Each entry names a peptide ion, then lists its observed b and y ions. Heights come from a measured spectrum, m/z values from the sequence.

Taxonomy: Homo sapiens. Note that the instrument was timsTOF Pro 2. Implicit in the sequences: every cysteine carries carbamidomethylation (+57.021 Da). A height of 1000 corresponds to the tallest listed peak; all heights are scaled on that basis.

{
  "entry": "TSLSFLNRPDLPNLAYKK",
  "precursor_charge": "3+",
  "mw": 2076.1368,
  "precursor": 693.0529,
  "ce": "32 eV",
  "MZ": [275.208, 389.203, 417.248, 438.271, 473.790, 509.308, 536.271, 622.392, 622.835, 649.356, 657.880, 714.902, 736.435, 771.444, 833.488, 844.978, 888.494, 919.500, 945.036, 946.572, 966.023, 988.552, 1131.579, 1158.652, 1244.663],
  "h": [465, 578, 544, 634, 578, 643, 258, 432, 535, 390, 404, 474, 662, 366, 455, 869, 1000, 362, 507, 526, 183, 662, 277, 42, 103],
  "annotation": ["y2", "b4", "y7^2", "y3", "y8^2", "y4", "b5", "y5", "b11^2", "b6", "y11^2", "y12^2", "y6", "y13^2", "y7", "y14^2", "y15^2", "b8", "y16^2", "y8", "b17^2", "y17^2", "b10", "y10", "b11"]
}

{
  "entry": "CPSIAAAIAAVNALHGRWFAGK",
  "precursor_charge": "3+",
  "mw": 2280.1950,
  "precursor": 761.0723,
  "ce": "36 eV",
  "MZ": [258.091, 275.171, 345.123, 458.207, 529.244, 536.296, 600.281, 608.319, 671.318, 678.370, 713.889, 730.888, 749.407, 784.402, 805.949, 821.442, 841.468, 855.439, 876.986, 912.505, 926.476, 958.501, 969.047, 1004.023, 1012.563, 1025.545, 1061.089, 1071.585, 1142.622, 1256.665, 1497.807],
  "h": [199, 219, 651, 180, 228, 91, 106, 118, 363, 197, 267, 147, 1000, 43, 123, 195, 387, 209, 149, 704, 279, 159, 284, 262, 555, 312, 214, 87, 132, 118, 120],
  "annotation": ["b2", "y3", "b3", "b4", "b5", "y9^2", "b6", "y5", "b7", "y12^2", "y13^2", "b15^2", "y14^2", "b8", "y15^2", "y7", "y16^2", "b9", "y17^2", "y18^2", "b10", "y8", "y19^2", "b19^2", "y20^2", "b11", "y21^2", "y9", "y10", "y11", "y14"]
}

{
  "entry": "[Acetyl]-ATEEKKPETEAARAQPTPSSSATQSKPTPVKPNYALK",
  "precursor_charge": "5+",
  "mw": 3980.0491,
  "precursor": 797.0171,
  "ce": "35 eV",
  "MZ": [344.145, 494.297, 515.308, 601.283, 705.393, 785.951, 833.488, 836.475, 871.994, 940.971, 959.026, 1033.013, 1051.068, 1155.564],
  "h": [461, 455, 643, 309, 806, 249, 212, 655, 1000, 861, 552, 333, 545, 703],
  "annotation": ["b3", "y4", "y9^2", "b5", "y6", "y14^2", "y7", "y15^2", "y16^2", "b17^2", "y18^2", "b19^2", "y20^2", "b22^2"]
}

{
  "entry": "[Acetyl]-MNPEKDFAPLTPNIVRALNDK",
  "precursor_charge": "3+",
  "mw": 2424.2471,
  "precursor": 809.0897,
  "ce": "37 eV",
  "MZ": [288.101, 376.183, 385.154, 452.697, 464.782, 514.197, 536.742, 560.304, 570.330, 593.284, 620.854, 643.808, 716.405, 725.922, 757.319, 761.441, 815.473, 834.975, 892.489, 904.387, 928.557, 933.483, 956.536, 975.424, 1021.057, 1025.543, 1069.584, 1082.565, 1126.605, 1139.653, 1140.078, 1185.561, 1240.701],
  "h": [371, 406, 487, 536, 460, 558, 567, 281, 1000, 375, 420, 549, 183, 567, 268, 228, 165, 455, 371, 312, 192, 397, 152, 562, 201, 353, 196, 303, 585, 339, 562, 478, 241],
  "annotation": ["b2", "y3", "b3", "b7^2", "y8^2", "b4", "b9^2", "y5", "y10^2", "b10^2", "y11^2", "b11^2", "y6", "y13^2", "b6", "y14^2", "y7", "y15^2", "y16^2", "b7", "y8", "b16^2", "y17^2", "b8", "y18^2", "b18^2", "y19^2", "b19^2", "y20^2", "y10", "b20^2", "b10", "y11"]
}

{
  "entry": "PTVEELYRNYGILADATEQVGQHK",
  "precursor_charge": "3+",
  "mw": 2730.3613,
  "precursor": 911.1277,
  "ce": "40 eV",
  "MZ": [284.172, 298.176, 412.230, 427.219, 463.738, 469.252, 494.759, 499.257, 556.261, 556.770, 568.320, 592.289, 633.312, 648.831, 661.822, 669.345, 696.379, 705.373, 718.364, 733.884, 774.906, 810.425, 815.415, 825.421, 867.938, 903.457, 926.469, 950.487, 988.510, 997.506, 1018.502, 1032.019, 1082.531, 1088.561, 1102.553, 1112.533, 1132.066, 1153.082, 1183.570, 1217.604, 1265.616, 1267.138, 1293.135, 1296.654, 1317.661, 1322.638, 1435.722, 1466.760, 1548.806],
  "h": [430, 406, 426, 333, 478, 904, 418, 369, 369, 823, 486, 932, 149, 550, 787, 430, 398, 583, 663, 349, 474, 385, 586, 482, 1000, 502, 438, 446, 494, 341, 558, 241, 313, 522, 454, 574, 349, 390, 374, 357, 241, 382, 257, 293, 205, 205, 261, 80, 48],
  "annotation": ["y2", "b3", "y3", "b4", "y8^2", "y4", "b8^2", "y9^2", "b5", "y10^2", "y5", "y11^2", "b10^2", "y12^2", "b11^2", "b6", "y6", "y13^2", "b12^2", "y14^2", "b13^2", "b14^2", "y15^2", "y7", "b15^2", "b16^2", "y8", "y17^2", "b8", "y9", "b18^2", "y18^2", "b19^2", "y19^2", "b9", "y10", "b20^2", "y20^2", "y11", "y21^2", "b10", "y22^2", "b23^2", "y12", "y23^2", "b11", "b12", "y14", "b13"]
}

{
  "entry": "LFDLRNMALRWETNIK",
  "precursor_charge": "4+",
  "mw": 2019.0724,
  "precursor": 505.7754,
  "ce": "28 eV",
  "MZ": [260.197, 604.330, 688.361, 759.415, 790.409, 890.455, 937.491],
  "h": [623, 769, 785, 769, 1000, 961, 500],
  "annotation": ["y2", "y5", "y11^2", "b6", "y6", "b7", "b15^2"]
}

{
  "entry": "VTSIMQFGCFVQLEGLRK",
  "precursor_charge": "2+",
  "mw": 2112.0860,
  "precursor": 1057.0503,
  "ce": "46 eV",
  "MZ": [473.319, 532.280, 843.505, 864.428, 1024.459, 1306.694, 1511.739],
  "h": [902, 859, 1000, 880, 978, 685, 217],
  "annotation": ["y4", "b5", "y7", "b8", "b9", "y11", "b13"]
}

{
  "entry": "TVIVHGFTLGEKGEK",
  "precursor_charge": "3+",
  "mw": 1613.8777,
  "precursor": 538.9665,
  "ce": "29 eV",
  "MZ": [314.207, 333.177, 413.276, 431.237, 461.272, 533.282, 550.335, 601.812, 607.356, 647.336, 651.346, 670.372, 707.888, 734.893, 754.425, 757.422, 760.420, 855.472, 861.468, 1008.536, 1065.557, 1202.616, 1301.685],
  "h": [423, 206, 285, 423, 273, 482, 201, 1000, 211, 388, 435, 170, 978, 327, 204, 342, 98, 142, 123, 278, 201, 305, 140],
  "annotation": ["b3", "y3", "b4", "y8^2", "y4", "y10^2", "b5", "y11^2", "b6", "y6", "y12^2", "b13^2", "y13^2", "b14^2", "b7", "y14^2", "y7", "b8", "y8", "y9", "y10", "y11", "y12"]
}

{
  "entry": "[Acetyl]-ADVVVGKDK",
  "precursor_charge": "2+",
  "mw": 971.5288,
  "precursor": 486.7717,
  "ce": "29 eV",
  "MZ": [229.082, 262.140, 328.150, 390.235, 427.219, 447.256, 526.287, 546.325, 645.393, 711.404, 744.461, 826.430, 859.488],
  "h": [185, 159, 386, 159, 108, 1000, 116, 820, 465, 213, 41, 139, 203],
  "annotation": ["b2", "y2", "b3", "y3", "b4", "y4", "b5", "y5", "y6", "b7", "y7", "b8", "y8"]
}

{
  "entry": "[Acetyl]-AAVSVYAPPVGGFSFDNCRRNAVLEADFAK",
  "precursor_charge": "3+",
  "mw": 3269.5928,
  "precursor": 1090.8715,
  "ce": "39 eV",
  "MZ": [470.261, 633.324, 704.361, 1233.659, 1284.127, 1319.645, 1401.177],
  "h": [774, 755, 480, 765, 1000, 647, 471],
  "annotation": ["b5", "b6", "b7", "y11", "y23^2", "y24^2", "y25^2"]
}